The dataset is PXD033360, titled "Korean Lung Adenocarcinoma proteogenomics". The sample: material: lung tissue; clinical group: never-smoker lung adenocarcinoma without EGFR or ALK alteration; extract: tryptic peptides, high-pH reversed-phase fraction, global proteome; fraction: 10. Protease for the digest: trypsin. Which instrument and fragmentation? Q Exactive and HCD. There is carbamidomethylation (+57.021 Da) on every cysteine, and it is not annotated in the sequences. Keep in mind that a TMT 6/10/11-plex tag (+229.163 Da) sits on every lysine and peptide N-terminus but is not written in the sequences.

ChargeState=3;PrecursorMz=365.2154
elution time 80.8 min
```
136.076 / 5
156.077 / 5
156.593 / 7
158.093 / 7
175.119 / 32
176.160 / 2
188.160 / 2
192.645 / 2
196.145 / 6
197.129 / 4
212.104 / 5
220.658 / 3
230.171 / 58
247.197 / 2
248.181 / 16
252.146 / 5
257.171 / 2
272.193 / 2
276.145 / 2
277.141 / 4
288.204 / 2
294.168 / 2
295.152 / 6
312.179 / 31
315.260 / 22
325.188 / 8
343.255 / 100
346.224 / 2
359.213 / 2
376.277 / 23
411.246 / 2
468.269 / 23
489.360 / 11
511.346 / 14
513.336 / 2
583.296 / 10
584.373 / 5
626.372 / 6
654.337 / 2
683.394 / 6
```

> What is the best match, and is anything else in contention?
IPADGVHR (0.99)

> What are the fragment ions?
175.12: y1, 312.18: y2, 156.59: y2^2+, 411.25: y3, 468.27: y4, 583.30: y5, 654.34: y6, 343.26: b1, 511.35: b3, 626.37: b4, 683.39: b5, 158.09: y1-17, 294.17: y2-18, 295.15: y2-17, 315.26: a1, 359.21: prec-18^3+, 230.17: whole tag

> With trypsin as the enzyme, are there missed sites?
It has none.